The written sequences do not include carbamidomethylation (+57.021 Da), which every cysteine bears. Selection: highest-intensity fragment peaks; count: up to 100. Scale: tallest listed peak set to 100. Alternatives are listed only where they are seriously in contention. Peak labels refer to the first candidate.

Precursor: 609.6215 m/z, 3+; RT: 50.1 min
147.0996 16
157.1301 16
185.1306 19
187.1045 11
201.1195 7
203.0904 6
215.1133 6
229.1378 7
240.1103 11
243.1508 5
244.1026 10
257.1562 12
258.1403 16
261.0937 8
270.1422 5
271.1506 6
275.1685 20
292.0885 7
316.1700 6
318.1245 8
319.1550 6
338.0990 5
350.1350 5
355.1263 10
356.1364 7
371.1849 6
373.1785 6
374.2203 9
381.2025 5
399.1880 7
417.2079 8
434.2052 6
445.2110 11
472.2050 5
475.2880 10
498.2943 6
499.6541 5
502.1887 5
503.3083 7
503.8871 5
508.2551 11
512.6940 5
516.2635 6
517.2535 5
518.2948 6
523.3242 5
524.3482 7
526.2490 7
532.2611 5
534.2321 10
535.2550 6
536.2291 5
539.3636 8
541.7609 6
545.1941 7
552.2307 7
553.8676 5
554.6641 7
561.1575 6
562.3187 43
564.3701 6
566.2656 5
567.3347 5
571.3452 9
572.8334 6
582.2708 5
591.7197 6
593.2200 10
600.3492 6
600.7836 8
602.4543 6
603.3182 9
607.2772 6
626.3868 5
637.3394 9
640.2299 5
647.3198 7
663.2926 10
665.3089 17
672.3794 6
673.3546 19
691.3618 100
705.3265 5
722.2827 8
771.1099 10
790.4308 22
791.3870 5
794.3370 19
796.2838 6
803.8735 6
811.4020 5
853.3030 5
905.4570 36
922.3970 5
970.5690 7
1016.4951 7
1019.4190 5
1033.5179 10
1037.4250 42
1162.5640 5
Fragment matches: b2 (185.13) | y2 (275.17) | b3 (316.17) | internal EGY (350.14) | b4 (445.21) | internal EQDV (472.21) | y4 (475.29) | y9-H2O 2+ (508.26) | y5 (562.32) | y6-H2O (673.35) | y6 (691.36) | y7 (790.43) | b7 (794.34) | y8 (905.46) | b8 (922.40) | y9-NH3 (1016.50) | b9-H2O (1019.42) | y9 (1033.52) | b9 (1037.43) | y10 (1162.56)
Plausible peptides:
#1 LAMEGYEQDVESTVQK (0.99)
Modified residues: none
Elemental formula: C77H123N19O30S
Share of listed intensity explained: 41%
Bond coverage: 11 of 15
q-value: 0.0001
From protein: Acetyl-CoA carboxylase ACC1 (ACC1, S8FE00)
Location: 1098-1113
Taxon: Toxoplasma gondii
Observed mass: 1825.843 Da
Order not shown by the fragments: L1-A2, G5-Y6, T13-V14, Q15-K16

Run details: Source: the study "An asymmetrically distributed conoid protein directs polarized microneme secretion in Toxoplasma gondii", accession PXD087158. Material from Toxoplasma gondii ME49 was analysed. Sample details: extract: streptavidin enrichment of biotinylated proteins, in-gel tryptic digest. Proteolytic enzyme: trypsin.